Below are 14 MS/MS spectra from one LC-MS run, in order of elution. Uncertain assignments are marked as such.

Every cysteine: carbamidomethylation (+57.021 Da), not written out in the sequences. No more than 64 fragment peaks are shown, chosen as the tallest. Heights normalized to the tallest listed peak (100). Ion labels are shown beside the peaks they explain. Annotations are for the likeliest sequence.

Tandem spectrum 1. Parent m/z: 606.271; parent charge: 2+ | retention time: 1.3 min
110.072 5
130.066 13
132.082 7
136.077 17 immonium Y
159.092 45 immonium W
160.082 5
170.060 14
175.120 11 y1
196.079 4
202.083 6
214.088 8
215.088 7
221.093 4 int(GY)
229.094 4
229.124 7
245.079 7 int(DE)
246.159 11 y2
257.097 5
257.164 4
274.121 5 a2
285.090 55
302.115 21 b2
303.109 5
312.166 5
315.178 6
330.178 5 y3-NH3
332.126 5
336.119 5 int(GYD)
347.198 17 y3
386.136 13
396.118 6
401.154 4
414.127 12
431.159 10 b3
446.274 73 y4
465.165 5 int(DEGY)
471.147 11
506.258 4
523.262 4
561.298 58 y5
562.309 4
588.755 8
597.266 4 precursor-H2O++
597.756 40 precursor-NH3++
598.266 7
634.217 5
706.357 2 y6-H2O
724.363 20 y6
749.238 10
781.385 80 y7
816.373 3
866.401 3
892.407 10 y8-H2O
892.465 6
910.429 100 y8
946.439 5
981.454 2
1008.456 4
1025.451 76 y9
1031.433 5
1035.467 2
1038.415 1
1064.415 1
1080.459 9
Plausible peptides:
1) WDEGYDVTAR, 0.99
Mods: none
Chemical formula: C53H74N14O19
Order taken from the database: none

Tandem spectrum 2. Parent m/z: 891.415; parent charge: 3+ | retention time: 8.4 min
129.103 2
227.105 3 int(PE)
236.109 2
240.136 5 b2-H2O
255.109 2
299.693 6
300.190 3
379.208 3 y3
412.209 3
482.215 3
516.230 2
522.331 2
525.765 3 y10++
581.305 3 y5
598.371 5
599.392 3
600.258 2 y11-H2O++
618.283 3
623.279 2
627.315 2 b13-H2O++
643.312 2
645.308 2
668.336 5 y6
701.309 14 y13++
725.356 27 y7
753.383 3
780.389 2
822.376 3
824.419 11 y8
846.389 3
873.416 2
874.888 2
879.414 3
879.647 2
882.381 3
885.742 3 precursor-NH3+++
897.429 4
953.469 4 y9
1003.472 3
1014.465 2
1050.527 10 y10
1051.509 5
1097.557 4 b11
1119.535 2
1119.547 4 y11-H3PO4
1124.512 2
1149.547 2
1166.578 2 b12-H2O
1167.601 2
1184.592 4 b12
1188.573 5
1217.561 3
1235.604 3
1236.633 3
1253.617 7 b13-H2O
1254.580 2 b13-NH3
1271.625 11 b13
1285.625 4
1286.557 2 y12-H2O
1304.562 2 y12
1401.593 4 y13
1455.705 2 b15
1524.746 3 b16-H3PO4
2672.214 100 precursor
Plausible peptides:
1) EKPVGANNSLSSSPSS(+79.97)PEVGSTTGFR, 0.98
Mods: phosphorylation on S16
Chemical formula: C108H175N32O45P
Order taken from the database: E1-S11, G24-R26

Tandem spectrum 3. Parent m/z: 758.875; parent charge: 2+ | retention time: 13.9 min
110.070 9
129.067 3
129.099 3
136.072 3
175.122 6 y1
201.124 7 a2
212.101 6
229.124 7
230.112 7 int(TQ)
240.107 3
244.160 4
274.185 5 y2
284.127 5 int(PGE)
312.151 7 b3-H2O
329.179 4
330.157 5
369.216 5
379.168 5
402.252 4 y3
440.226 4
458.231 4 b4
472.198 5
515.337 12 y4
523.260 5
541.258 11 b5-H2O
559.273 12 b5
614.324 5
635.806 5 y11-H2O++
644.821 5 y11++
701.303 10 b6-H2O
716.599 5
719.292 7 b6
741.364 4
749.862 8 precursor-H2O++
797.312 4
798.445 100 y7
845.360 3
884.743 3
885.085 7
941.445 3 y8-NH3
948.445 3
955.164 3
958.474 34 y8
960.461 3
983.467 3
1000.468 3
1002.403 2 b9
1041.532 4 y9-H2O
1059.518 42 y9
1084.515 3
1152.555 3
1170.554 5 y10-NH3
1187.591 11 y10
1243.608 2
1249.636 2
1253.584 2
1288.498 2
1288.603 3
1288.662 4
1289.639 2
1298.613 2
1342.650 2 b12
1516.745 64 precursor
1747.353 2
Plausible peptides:
1) DLTQTCPGELQVR, 0.99
Mods: only the fixed ones
Chemical formula: C62H105N19O23S
Order taken from the database: D1-L2, P7-E9

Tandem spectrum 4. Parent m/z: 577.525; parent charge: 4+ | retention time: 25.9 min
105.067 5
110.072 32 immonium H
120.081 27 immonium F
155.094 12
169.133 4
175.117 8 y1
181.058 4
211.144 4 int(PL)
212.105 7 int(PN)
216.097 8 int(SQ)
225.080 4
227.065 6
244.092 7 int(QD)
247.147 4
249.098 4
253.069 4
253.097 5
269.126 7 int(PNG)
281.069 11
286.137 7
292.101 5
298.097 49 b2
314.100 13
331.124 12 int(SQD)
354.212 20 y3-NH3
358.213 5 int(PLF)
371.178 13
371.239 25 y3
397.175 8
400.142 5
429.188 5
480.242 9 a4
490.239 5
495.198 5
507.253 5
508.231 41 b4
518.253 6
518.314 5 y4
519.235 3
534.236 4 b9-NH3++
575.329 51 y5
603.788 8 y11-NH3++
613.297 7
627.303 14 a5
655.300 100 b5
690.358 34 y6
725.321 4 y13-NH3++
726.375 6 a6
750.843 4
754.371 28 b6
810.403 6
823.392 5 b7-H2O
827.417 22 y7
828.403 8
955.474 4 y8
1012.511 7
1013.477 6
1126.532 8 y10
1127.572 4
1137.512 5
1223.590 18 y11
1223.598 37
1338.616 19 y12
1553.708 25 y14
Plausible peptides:
1) HCPLFVSQDPNGQHDGFPVR, 0.99
Mods: only the fixed ones
Chemical formula: C101H147N31O30S
Order taken from the database: H1-C2, P3-L4, S7-Q8, N11-G12, P18-V19

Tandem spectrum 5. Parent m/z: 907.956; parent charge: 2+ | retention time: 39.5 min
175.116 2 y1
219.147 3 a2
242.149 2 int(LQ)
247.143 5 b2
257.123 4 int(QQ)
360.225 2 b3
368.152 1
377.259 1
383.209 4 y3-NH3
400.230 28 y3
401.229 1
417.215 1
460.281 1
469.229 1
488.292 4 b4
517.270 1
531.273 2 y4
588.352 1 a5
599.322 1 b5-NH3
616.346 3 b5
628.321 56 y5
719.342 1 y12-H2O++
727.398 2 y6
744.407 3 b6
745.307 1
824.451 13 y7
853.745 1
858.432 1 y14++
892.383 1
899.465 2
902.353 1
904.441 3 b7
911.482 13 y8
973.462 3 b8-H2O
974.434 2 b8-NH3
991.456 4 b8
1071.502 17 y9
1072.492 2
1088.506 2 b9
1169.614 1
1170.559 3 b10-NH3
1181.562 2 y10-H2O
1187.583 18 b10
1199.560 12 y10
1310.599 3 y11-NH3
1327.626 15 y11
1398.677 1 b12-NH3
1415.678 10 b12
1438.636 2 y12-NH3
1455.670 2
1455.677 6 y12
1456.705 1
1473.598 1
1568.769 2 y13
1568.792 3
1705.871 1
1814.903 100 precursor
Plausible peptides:
1) VFLQQQCSPVPMPQR, 0.99
Mods: only the fixed ones
Chemical formula: C79H127N23O22S2
Order taken from the database: P13-Q14

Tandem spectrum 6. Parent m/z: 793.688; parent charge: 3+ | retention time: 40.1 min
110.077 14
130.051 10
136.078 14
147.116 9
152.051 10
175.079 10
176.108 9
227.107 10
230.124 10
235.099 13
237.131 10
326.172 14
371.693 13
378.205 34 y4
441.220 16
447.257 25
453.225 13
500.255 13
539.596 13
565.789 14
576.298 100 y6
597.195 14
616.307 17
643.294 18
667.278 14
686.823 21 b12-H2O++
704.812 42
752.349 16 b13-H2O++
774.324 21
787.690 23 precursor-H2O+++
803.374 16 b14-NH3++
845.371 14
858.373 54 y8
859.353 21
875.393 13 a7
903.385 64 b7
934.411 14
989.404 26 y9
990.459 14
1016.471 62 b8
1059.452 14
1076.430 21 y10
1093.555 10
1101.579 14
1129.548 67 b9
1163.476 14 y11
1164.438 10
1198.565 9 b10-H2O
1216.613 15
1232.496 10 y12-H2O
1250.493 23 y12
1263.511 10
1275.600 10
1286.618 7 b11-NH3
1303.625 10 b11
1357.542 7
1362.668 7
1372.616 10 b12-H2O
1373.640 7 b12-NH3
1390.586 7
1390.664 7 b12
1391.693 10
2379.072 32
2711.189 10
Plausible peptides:
1) MEEERVELLSSSMTT(+79.97)PTSSGK, 0.75
2) MEEERVELLSSSMT(+79.97)TPTSSGK, 0.15
The fragments leave the site open.

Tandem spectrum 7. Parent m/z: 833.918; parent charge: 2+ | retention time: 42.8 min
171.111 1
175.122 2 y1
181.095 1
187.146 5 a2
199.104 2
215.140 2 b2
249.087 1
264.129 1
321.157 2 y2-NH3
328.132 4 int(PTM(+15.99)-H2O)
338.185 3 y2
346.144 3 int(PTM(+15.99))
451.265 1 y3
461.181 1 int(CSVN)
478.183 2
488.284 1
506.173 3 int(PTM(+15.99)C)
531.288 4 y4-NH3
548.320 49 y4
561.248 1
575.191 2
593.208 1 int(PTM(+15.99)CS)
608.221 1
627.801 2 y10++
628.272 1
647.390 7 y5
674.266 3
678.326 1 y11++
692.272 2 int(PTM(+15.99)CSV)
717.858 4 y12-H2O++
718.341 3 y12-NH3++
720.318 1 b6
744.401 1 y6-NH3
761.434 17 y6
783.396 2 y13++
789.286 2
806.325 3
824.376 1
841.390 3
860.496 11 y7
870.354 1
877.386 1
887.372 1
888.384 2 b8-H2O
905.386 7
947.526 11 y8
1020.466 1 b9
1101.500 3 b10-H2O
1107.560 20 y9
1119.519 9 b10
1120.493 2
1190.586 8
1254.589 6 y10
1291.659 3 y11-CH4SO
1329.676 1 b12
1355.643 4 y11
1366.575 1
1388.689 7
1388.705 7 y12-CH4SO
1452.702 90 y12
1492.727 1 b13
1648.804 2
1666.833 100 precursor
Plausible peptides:
1) TLPTM(+15.99)CSVNVPLYR, 0.99
Mods: oxidation on M5
Chemical formula: C72H119N19O22S2
Order taken from the database: none

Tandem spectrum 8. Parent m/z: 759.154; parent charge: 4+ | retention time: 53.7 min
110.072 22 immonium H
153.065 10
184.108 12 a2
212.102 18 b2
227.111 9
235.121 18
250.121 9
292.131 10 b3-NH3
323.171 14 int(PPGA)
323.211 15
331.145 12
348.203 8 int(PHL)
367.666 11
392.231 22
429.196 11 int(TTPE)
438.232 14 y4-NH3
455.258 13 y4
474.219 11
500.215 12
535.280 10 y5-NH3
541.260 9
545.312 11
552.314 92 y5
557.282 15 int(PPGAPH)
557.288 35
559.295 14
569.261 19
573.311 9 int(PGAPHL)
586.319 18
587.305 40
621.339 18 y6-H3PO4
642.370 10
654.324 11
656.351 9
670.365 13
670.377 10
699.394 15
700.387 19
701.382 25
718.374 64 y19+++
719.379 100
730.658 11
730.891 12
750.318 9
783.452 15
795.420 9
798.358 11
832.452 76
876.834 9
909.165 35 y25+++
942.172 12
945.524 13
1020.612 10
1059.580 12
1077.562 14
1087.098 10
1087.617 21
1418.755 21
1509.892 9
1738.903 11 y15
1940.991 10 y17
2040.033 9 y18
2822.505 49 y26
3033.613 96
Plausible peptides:
1) NPPPGAPHLIVTTPEIEGLRPKS(+79.97)PPPKN, 0.85
Mods: phosphorylation on S23
Chemical formula: C134H218N37O41P
Order taken from the database: N1-P2, P4-L9, P14-S23, P25-N28

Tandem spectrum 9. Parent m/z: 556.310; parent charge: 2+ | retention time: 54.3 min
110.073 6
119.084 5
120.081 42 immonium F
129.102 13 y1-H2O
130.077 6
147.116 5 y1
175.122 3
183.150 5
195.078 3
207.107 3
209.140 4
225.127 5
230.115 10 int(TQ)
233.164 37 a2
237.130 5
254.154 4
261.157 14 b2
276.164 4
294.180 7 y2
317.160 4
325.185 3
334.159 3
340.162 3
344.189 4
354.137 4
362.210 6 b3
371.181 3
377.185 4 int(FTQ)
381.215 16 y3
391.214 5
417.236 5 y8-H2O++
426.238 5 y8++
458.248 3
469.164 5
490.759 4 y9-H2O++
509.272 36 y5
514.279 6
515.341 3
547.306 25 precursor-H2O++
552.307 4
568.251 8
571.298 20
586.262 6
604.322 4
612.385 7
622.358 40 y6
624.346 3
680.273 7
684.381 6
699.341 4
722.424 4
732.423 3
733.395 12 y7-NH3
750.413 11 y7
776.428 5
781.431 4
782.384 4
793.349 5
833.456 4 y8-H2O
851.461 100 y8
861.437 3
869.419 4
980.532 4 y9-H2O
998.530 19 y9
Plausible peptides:
1) LFTQLGASFK, 0.99
Mods: none
Chemical formula: C53H82N12O14
Order taken from the database: G6-A7

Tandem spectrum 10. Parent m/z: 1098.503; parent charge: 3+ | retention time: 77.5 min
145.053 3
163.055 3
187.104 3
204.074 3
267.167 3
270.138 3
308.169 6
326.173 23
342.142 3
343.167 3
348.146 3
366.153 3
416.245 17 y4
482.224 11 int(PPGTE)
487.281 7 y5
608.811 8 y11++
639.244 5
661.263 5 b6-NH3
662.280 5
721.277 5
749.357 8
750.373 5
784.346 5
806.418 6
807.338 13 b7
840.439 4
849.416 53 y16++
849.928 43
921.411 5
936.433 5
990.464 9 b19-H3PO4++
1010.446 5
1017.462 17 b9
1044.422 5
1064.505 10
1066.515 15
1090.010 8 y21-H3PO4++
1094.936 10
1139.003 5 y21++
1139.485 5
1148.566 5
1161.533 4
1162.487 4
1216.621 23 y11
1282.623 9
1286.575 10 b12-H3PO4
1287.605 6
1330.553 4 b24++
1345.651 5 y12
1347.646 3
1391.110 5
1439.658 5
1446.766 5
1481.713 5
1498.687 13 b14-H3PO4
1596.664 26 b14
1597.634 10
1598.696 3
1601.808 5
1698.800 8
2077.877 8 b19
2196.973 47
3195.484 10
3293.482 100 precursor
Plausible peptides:
1) APHNEEEPISLS(+79.97)PDPPGTEPEQIDFAPATK, 0.80
2) APHNEEEPIS(+79.97)LSPDPPGTEPEQIDFAPATK, 0.10
The fragments leave the site open.

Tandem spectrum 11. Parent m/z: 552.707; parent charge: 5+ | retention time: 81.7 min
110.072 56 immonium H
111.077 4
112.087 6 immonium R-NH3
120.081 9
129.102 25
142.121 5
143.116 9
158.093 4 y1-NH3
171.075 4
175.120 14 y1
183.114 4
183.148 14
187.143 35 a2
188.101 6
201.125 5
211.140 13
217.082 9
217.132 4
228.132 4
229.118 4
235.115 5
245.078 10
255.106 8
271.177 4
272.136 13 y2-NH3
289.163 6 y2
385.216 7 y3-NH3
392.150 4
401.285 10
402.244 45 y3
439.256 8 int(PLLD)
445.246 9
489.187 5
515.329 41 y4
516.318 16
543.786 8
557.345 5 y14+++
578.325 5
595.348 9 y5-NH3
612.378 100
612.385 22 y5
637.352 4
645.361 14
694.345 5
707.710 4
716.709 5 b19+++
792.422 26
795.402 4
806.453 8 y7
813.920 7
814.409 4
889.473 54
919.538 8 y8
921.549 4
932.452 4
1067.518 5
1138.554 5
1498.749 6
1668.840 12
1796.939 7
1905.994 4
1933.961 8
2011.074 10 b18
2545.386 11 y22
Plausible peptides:
1) TLKDEVASMDRRPLLDLGHPLLNR, 0.90
Mods: none
Chemical formula: C119H203N37O36S
Order taken from the database: T1-L2, K3-D10, R11-D16

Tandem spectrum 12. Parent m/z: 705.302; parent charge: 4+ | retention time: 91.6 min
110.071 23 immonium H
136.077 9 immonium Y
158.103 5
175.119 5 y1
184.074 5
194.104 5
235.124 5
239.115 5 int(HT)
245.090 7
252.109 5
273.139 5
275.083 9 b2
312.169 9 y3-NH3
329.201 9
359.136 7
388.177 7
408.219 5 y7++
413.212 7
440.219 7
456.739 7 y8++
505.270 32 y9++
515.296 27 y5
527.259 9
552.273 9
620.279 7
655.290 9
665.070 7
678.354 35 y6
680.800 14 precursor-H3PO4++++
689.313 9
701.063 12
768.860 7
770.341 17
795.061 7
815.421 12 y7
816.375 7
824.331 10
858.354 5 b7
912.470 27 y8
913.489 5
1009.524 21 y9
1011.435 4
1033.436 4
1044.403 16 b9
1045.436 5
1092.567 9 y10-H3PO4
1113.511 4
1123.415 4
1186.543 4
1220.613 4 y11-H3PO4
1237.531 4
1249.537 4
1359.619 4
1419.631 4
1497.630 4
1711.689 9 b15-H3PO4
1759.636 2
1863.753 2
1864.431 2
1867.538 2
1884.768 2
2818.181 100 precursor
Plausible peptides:
1) NCDQSRPADHTAM(+15.99)QT(+79.97)PPHYSVPGR, 0.85
Mods: oxidation on M13 and phosphorylation on T15
Chemical formula: C112H173N38O42PS2
Order taken from the database: N1-C2, D3-P7, A8-D9, H10-T15, S20-G23

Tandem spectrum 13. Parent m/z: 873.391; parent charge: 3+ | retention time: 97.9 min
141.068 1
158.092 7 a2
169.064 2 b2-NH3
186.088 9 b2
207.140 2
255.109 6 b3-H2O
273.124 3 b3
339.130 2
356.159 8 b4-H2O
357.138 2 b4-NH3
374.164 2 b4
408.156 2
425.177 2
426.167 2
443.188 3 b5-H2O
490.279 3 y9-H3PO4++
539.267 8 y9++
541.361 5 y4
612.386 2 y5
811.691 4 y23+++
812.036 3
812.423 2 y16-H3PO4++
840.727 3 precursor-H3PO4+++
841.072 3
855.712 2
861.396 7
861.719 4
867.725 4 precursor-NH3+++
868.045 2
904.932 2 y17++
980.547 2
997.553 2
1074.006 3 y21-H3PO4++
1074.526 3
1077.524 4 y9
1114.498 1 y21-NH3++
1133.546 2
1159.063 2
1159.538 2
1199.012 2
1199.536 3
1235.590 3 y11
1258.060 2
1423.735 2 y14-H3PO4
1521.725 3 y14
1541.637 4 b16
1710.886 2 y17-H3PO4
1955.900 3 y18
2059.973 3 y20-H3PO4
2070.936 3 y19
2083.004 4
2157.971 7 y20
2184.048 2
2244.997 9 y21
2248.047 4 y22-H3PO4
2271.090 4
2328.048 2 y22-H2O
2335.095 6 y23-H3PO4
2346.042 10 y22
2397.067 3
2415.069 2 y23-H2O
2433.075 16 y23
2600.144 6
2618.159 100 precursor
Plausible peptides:
1) NASTSSDM(+15.99)SSLASQGTPS(+79.97)NSAPLRR, 0.65
2) NASTSSDM(+15.99)SSLASQGTPSNS(+79.97)APLRR, 0.35
The fragments leave the site open.

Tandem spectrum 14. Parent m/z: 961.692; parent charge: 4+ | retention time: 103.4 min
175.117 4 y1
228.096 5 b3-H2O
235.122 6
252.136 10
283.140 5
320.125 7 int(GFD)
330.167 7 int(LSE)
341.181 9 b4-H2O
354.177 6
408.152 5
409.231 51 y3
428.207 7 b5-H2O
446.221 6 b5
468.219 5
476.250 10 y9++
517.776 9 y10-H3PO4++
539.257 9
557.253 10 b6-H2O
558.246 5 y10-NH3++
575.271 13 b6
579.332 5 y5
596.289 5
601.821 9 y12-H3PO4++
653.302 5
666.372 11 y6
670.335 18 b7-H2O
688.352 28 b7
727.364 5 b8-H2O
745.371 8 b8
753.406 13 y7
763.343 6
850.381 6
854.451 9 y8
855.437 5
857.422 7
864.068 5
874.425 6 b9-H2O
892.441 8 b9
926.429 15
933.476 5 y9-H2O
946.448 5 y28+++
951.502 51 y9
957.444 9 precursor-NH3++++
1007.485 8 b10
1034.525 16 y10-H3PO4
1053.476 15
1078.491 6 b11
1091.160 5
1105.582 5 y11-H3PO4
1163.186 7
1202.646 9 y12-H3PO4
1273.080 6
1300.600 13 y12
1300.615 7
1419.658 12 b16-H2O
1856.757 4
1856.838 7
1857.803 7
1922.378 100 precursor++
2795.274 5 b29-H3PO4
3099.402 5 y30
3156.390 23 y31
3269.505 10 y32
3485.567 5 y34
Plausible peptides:
1) ASSLSELGFDAGGASSGFFRPVADGCPAT(+79.97)PTSSAVPHR, 0.90
Mods: phosphorylation on T29
Chemical formula: C162H248N47O58PS
Order taken from the database: A1-L4, G12-C26, P27-T29, A34-V35, P36-H37

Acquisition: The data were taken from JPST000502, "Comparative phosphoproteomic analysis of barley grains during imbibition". The study asks how after-ripening, which reduces grain dormancy, changes phosphosignaling in barley embryos during water imbibition. Freshly harvested and after-ripened half-grains were imbibed for 0, 1, 3 and 10 h, and the phosphoproteomes of the dissected embryos were compared. Digestion of the proteins employed trypsin. Instrument of acquisition: TripleTOF 5600.